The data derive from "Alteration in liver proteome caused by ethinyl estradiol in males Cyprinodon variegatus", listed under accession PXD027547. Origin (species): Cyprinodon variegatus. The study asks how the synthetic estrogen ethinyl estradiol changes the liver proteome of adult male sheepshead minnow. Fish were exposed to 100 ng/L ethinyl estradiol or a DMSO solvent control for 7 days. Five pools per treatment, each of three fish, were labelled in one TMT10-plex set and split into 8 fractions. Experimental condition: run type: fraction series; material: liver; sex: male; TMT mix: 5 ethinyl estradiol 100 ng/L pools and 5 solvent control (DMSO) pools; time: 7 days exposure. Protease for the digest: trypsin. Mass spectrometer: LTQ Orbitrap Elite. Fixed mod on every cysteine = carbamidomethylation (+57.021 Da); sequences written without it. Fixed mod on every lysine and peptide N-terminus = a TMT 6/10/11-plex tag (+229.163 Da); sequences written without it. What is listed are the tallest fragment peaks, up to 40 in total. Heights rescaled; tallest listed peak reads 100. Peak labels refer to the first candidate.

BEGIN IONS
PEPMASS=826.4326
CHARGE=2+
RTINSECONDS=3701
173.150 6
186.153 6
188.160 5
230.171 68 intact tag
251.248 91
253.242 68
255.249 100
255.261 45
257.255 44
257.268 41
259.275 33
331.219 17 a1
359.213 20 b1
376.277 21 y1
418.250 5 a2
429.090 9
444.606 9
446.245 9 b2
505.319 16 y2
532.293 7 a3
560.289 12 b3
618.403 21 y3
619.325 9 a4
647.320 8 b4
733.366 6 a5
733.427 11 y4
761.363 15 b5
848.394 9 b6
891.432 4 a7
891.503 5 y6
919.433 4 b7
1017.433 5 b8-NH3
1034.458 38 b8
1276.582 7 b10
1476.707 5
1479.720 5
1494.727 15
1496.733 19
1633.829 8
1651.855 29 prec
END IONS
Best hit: ESNSNSADIEK [99%]
PTMs: only the fixed ones; Chemical formula: C62[13C]8H116N16[15N]2O27; Precursor error: +2.4 ppm; Share of listed intensity explained: 41%; From protein: Mesencephalic astrocyte-derived neurotrophic factor (A0A3Q2EF80); Protein positions: 44-54; Protein's organism: Cyprinodon variegatus; Neutral mass: 1650.851 Da; Order taken from the database: none